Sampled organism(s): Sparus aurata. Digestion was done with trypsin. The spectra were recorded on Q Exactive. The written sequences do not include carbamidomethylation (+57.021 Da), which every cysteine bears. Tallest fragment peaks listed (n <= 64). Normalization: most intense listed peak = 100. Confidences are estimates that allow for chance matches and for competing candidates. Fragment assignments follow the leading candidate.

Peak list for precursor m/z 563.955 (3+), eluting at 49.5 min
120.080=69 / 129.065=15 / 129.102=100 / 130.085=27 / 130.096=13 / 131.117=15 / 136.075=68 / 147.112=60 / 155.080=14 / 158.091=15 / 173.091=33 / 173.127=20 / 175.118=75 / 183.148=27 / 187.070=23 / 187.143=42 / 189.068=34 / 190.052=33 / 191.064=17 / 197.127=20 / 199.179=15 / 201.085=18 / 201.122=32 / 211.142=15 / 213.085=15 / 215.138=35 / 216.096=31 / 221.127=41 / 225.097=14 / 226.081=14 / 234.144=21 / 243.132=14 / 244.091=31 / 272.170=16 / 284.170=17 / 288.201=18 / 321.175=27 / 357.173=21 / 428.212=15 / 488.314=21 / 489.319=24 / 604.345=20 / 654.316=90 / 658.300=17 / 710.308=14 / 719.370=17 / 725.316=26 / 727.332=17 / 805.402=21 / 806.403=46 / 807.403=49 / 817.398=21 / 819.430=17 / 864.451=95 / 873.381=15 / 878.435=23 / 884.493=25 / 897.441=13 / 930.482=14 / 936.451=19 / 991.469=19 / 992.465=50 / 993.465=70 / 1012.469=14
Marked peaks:
y1 +K: 147.112
y2 +H: 284.170
y6: 654.316
y8 +PL: 864.451
b2 +NE: 244.091
b3 +L: 357.173
b4 +A: 428.212
b7 +ANN: 727.332
y1-H2O: 129.102
y1-NH3: 130.085
b2-H2O: 226.081
b7-NH3: 710.308
a2: 216.096
Sequence: NELAANNVPLPSGEHK
Probability correct: 99%
Bond coverage: 8 of 15
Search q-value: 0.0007
Protein match: Thymopoietin b (TMPO, A0A671VAU6)
Taxon: Sparus aurata
Measured neutral mass: 1688.843 Da